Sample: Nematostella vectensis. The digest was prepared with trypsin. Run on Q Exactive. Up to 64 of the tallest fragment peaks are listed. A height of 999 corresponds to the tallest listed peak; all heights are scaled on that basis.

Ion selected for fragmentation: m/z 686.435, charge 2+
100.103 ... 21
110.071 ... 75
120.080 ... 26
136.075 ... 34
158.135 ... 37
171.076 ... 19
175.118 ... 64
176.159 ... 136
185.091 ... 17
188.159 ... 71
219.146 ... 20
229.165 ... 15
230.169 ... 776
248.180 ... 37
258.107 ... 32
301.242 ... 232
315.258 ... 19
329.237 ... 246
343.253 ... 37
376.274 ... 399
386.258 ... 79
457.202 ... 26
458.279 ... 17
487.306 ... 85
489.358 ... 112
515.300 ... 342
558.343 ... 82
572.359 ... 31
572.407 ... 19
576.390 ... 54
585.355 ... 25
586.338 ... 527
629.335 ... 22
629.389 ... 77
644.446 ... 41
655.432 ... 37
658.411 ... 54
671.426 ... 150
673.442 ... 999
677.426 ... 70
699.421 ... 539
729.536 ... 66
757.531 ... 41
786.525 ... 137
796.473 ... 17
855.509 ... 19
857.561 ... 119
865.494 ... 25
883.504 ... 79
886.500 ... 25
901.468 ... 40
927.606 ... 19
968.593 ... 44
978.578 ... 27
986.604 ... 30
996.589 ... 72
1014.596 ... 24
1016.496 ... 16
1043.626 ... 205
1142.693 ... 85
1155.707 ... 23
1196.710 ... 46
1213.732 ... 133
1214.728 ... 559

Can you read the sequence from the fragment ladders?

The precursor at m/z 686.435, charge 2+, has a neutral mass of 1370.855 Da.

y-ion series, C-terminus onward, starting at 19.018 (water plus a proton):
y1 376.274: +357.256 = K(+229.16)
y2 489.358: +113.084 = L/I
y3 576.390: +87.032 = S
y4 673.442: +97.052 = P
y5 786.525: +113.083 = L/I
y6 857.561: +71.036 = A
y7 986.604: +129.043 = E
y8 1043.626: +57.022 = G
End of the y ladder to MH+: 328.24 = V with the terminal +229.16

b series read N-terminus first; origin at a proton (1.007):
b1 329.237: +328.230 = V with the terminal +229.16
b2 386.258: +57.021 = G
b3 515.300: +129.042 = E
b4 586.338: +71.038 = A
b5 699.421: +113.083 = L/I
b6 796.473: +97.052 = P
b7 883.504: +87.031 = S
b8 996.589: +113.085 = L/I
Interval from the last b ion to the full peptide (MH+ less H2O): 357.26 = K(+229.16)

This spectrum was matched to [TMT6plex]-VGEALPSIK[TMT6plex], which has a computed mass of 1370.854 Da. The ladders do not distinguish L from I.

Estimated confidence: almost certain
Peaks accounted for: 185.091 is PS internal; 230.169 is cleaved tag; 258.107 is GEA internal; 301.242 is a1; 329.237 is b1; 376.274 is y1; 386.258 is b2; 487.306 is a3; 489.358 is y2; 515.300 is b3; 558.343 is a4; 576.390 is y3; 586.338 is b4; 655.432 is y4-H2O; 671.426 is a5; 673.442 is y4; 677.426 is parent-H2O²⁺; 699.421 is b5; 786.525 is y5; 796.473 is b6; 855.509 is a7; 857.561 is y6; 865.494 is b7-H2O; 883.504 is b7; 968.593 is y7-H2O; 978.578 is b8-H2O; 986.604 is y7; 996.589 is b8; 1043.626 is y8